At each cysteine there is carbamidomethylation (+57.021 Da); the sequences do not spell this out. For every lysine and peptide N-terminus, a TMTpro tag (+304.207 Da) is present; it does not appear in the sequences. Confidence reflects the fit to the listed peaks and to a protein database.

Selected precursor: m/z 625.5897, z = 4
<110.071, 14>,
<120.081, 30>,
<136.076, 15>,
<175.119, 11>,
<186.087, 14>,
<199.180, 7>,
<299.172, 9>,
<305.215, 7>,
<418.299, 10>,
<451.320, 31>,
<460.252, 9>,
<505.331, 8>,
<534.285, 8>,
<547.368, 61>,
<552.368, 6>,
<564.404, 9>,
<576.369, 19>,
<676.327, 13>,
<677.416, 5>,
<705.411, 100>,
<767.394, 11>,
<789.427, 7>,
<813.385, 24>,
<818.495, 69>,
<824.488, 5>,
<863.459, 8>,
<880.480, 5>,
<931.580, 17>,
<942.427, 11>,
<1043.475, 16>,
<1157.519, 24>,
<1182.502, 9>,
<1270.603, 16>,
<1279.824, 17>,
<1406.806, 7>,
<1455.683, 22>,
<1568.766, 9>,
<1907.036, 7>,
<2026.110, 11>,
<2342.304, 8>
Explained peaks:
175.119 → y1 +R
460.252 → y4 +ADV
676.327 → y6 +TD
813.385 → y7 +H
942.427 → y8 +E
1043.475 → y9 +T
1157.519 → y10 +N
1270.603 → y11 +L
1455.683 → y13 +GQ
1568.766 → y14 +L
418.299 → b1 +L
505.331 → b2 +S
576.369 → b3 +A
705.411 → b4 +E
818.495 → b5 +L
931.580 → b6 +L
677.416 → a4
186.087 → internal GQ
299.172 → internal LGQ
110.071 → H immonium
305.215 → tag ion
Putative peptide: LSAELLLGQLNTEHTDADVR (0.99)
Precursor mass error: -0.2 ppm
Share of listed intensity explained: 62%
Bonds covered: 15 of 19
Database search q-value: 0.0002
Source protein: TGF-beta activated kinase 1/MAP3K7 binding protein 1 (Tab1, A0A0U1RRU5)
Position in protein: 135-154

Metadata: Source species: Rattus norvegicus. Recorded for this sample: material: hippocampus; time: young adult (8 weeks old at start); tmt mix: ethanol gavage and water gavage rats; fraction: 5. Proteins were digested with trypsin. MS used: Q Exactive HF.